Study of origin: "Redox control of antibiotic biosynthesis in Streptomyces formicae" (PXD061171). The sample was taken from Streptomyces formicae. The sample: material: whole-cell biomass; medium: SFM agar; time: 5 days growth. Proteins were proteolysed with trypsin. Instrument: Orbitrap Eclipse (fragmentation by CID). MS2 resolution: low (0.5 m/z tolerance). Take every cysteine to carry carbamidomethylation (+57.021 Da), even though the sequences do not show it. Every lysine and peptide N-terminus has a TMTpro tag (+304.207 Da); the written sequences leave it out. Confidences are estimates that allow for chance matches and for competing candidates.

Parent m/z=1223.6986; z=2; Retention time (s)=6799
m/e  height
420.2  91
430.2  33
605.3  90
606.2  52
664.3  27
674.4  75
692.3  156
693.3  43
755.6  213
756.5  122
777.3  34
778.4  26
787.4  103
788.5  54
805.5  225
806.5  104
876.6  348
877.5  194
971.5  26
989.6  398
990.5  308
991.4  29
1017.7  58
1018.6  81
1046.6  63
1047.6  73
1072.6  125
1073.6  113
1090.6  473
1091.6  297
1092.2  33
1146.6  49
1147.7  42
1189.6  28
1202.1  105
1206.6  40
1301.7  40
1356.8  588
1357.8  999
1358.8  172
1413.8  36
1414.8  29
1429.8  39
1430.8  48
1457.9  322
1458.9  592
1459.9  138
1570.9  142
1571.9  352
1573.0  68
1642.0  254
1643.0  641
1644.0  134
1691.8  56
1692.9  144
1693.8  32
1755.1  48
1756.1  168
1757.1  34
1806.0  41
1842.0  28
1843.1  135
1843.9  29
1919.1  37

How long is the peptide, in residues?
Residue count: 20.

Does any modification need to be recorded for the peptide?
No, none to report.

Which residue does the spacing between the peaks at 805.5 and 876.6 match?
The step is 71.1; alanine (A) has residue mass 71.0 and matches it.

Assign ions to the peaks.
1356.8 = y12 | 1090.6 = b8 | 989.6 = b7 | 876.6 = b6 | 1457.9 = y13 | 990.5 = b7+i | 1091.6 = b8+i | 1642.0 = y15 | 805.5 = b5 | 755.6 = y7 | 877.5 = b6+i | 692.3 = b4 | 1570.9 = y14 | 1072.6 = b8-H2O | 756.5 = y7+i | 806.5 = b5+i | 787.4 = b5-H2O | 420.2 = b1 | 605.3 = b3 | 674.4 = b4-H2O | 1017.7 = y9 | 1691.8 = b13 | 1146.6 = y10 | 1755.1 = y16 | 693.3 = b4+i | 1147.7 = y10+i | 1429.8 = b11 | 430.2 = y4 | 1842.0 = y17 | 664.3 = a4 | 971.5 = b7-H2O

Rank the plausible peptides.
1) DGQSIALTPLEFDLLVALAR	0.99